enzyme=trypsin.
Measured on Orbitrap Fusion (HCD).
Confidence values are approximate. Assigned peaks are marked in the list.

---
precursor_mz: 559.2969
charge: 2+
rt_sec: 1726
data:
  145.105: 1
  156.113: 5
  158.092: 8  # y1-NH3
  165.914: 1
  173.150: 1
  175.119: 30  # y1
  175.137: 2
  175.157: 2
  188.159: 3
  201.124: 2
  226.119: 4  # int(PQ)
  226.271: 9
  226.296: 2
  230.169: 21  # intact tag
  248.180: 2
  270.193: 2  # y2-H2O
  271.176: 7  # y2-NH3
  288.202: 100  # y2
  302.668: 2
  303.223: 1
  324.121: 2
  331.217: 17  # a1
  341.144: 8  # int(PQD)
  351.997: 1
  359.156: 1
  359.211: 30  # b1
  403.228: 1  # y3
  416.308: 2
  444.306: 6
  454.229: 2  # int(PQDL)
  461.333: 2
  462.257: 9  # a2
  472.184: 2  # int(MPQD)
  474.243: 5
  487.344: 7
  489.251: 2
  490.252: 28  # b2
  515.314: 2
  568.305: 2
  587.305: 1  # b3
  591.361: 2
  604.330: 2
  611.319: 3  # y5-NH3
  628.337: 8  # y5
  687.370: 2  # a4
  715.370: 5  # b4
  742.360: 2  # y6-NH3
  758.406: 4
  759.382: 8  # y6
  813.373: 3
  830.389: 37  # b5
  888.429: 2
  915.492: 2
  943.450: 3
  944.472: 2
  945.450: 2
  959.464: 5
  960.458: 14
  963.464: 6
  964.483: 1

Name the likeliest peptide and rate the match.
- (+229.16)-EMPQDLR, almost certain, 99%

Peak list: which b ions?
b1, b2, b3, b4 and b5.